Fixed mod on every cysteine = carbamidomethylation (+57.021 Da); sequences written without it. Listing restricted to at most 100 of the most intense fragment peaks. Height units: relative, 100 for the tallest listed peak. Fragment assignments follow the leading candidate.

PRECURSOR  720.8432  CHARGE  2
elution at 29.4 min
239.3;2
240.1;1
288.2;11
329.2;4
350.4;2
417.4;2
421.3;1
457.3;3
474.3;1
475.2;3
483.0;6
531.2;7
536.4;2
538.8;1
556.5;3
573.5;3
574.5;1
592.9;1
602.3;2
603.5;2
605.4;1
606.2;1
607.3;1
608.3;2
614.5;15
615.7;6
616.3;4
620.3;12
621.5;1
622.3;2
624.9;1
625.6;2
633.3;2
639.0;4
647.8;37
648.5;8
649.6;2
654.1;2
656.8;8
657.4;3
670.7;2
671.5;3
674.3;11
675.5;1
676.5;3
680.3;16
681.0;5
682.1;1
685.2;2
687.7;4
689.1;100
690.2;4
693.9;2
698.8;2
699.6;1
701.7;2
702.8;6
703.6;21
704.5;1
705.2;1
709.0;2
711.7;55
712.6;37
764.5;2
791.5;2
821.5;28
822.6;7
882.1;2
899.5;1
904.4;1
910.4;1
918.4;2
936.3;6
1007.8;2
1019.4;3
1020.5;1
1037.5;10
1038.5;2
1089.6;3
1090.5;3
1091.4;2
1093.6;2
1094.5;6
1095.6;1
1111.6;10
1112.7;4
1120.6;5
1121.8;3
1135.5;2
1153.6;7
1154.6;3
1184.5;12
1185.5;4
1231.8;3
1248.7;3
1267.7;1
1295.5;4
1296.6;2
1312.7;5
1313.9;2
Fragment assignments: y2 = 288.2 | y3 = 417.4 | y4 = 531.2 | y5 = 674.3 | y6 = 821.5 | y7 = 936.3 | y8 = 1037.5 | y9 = 1184.5 | y10 = 1312.7 | y10(2+) = 656.8 | b5 = 620.3 | b9 = 1153.6 | y8-18 = 1019.4 | y10-17 = 1295.5 | y10-18(2+) = 647.8 | b2-18 = 239.3 | b5-18 = 602.3 | p-18(2+) = 711.7 | b5 M+1 = 621.5 | y5 M+1 = 675.5 | y6 M+1 = 822.6 | y8 M+1 = 1038.5 | b9 M+1 = 1154.6 | y9 M+1 = 1185.5 | y10-17 M+1 = 1296.6 | y10 M+1 = 1313.9
Proposed peptides:
* KQM(+15.99)TDFE(+14.02)NELR (confidence 90%)
Explained intensity: 40% | Bond coverage: 9 of 10 | Measured neutral mass: 1439.672 Da | Residues the ladder does not order: L10-R11

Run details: organism=Verticillium longisporum. The study compares the secreted proteins (exoproteome) of the vascular plant pathogen Verticillium longisporum grown in different media, including non-plant media, pectin-rich simulated xylem medium and xylem sap extracted from Brassica napus. Pre-grown mycelium was shifted into each medium for four days, and supernatant proteins were analysed by gel-based label-free LC-MS/MS. Digestion: trypsin. For these measurements the instrument was LTQ Orbitrap Velos and fragmentation was done by CID. The fragment scans are low resolution (about ±0.5 m/z).